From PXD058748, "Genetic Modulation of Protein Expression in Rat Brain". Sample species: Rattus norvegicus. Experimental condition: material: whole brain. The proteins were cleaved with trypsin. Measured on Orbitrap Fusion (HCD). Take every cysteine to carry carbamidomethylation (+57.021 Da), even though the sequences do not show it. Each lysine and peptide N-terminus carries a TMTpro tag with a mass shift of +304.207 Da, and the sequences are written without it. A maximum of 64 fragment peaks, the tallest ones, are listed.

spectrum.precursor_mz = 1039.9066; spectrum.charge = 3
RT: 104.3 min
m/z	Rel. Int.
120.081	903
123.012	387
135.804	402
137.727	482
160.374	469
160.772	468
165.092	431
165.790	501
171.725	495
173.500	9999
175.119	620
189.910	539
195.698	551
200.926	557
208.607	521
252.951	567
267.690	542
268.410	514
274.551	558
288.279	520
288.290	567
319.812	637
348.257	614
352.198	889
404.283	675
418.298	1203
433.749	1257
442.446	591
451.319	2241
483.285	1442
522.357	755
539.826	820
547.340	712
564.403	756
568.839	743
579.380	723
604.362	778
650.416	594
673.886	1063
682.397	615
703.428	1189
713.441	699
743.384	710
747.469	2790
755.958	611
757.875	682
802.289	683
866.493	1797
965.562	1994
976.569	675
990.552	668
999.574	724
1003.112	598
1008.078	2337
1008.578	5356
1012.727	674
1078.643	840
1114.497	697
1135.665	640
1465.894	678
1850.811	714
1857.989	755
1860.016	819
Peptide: VEAVYVLGTQLWTDVYSAAPAGAK (0.99)
Modifications: only the fixed ones
Monoisotopic mass: 3116.7043 Da
Mass error: -2.0 ppm
Matched intensity: 24%
Cleavages seen: 13 of 23
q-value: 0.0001
Source protein: Protein-arginine deiminase type-2 (Padi2, P20717)
Location: 15-38
Observed mass: 3116.698 Da
Peak annotations:
404.283,b1+
451.319,y1+
522.357,y2+
579.380,y3+
604.362,b3+
650.416,y4+
703.428,b4+
747.469,y5+
866.493,b5+
965.562,b6+
976.569,y8+
1078.643,b7+
1135.665,b8+